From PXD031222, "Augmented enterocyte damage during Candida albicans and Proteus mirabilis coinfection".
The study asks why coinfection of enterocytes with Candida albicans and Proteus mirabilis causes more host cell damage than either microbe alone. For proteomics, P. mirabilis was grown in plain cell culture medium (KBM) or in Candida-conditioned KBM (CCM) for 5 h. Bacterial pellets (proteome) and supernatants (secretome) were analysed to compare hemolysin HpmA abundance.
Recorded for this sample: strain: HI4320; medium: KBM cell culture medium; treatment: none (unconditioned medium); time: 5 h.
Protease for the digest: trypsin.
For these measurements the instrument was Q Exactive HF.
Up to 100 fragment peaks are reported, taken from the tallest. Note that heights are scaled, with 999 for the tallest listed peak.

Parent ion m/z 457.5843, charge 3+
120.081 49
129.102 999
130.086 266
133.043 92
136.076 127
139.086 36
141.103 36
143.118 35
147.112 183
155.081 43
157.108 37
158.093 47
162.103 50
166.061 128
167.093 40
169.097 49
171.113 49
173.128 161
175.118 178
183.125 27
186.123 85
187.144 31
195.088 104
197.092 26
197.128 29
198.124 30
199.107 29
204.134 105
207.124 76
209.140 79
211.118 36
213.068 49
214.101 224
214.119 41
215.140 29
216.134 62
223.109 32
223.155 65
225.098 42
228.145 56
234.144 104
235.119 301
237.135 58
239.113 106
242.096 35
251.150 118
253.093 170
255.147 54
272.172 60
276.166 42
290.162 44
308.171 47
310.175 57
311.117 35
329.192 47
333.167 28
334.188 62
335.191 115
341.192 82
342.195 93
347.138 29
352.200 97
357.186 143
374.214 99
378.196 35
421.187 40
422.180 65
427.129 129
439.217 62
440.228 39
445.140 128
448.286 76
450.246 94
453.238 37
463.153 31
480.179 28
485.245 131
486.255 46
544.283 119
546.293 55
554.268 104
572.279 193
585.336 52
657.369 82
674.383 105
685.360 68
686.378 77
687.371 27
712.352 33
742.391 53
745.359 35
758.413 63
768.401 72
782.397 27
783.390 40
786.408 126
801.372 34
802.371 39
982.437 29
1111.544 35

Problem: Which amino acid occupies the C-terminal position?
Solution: The residue is lysine (K).

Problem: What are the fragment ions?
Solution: 147.11 [y1 +K], 234.14 [y2 +S], 335.19 [y3 +T], 585.34 [y5 +HL], 686.38 [y6 +T], 228.15 [b2 +RA], 357.19 [b3 +E], 485.25 [b4 +Q], 572.28 [b5 +S], 685.36 [b6 +L], 786.41 [b7 +T], 129.10 [y1-H2O], 130.09 [y1-NH3], 216.13 [y2-H2O], 211.12 [b2-NH3], 554.27 [b5-H2O], 768.40 [b7-H2O], 329.19 [a3], 544.28 [a5], 657.37 [a6], 758.41 [a7], 334.19 [int. LTH-H2O], 352.20 [int. LTH]

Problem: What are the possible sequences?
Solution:
- RAEQSLTHLTSK (0.99)